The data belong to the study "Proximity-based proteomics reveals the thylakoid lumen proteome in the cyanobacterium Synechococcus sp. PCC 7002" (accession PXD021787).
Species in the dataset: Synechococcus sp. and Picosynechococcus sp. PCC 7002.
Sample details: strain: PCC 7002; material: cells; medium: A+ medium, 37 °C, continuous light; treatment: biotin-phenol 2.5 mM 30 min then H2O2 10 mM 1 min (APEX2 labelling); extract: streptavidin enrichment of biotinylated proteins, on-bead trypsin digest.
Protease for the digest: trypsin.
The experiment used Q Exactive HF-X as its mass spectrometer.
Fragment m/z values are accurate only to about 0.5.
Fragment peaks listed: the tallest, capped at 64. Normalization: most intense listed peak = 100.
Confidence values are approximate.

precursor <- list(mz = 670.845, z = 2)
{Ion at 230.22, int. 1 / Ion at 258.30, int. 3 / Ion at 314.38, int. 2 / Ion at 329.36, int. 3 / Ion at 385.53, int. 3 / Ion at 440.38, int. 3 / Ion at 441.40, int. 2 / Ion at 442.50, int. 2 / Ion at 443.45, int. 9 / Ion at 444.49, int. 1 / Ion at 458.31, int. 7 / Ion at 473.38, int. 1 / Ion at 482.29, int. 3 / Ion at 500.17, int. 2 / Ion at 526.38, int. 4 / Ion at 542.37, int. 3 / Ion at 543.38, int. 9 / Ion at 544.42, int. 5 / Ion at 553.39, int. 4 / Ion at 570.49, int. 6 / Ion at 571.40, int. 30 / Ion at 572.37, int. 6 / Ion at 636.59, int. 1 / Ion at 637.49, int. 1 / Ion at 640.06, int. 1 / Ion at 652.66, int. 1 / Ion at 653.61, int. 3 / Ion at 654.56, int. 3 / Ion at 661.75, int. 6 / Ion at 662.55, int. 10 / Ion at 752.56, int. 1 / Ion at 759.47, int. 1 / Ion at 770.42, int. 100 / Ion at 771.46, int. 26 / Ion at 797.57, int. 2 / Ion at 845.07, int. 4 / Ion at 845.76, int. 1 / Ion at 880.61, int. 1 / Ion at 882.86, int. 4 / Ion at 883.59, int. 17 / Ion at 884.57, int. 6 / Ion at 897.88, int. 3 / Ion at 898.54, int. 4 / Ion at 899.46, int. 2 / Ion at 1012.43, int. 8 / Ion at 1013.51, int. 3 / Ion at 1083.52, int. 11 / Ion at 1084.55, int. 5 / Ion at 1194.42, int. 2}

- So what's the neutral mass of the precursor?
  1339.675 Da, the result of (m/z minus 1.00728) times 2.

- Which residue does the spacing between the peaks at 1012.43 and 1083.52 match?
  A residue mass of 71.04, that of alanine (A), matches the observed gap of 71.09.

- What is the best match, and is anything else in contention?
  WAAELPETPAQK
How sure: 99%
Not ruled out: none

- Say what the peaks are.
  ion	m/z
b4-H2O	440.38
y8++	442.50
y4	443.45
y4 M+1	444.49
b4	458.31
y5-H2O	526.38
y10++	542.37
a5	543.38
b5-H2O	553.39
b5	571.40
b5 M+1	572.37
y7	770.42
y7 M+1	771.46
b7	797.57
y8	883.59
y8 M+1	884.57
b8	898.54
b8 M+1	899.46
y9	1012.43
y9 M+1	1013.51
y10	1083.52
y10 M+1	1084.55

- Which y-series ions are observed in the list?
  y4, y7, y8, y9 and y10.

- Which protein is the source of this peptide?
  Aspartyl/glutamyl-tRNA(Asn/Gln) amidotransferase subunit B (gatB, B1XKN8, Picosynechococcus sp.), residues 309 to 320.

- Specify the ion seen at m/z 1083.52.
  Peak at m/z 1083.52, assigned y10: the last 10 residues (AELPETPAQK), charge 1+.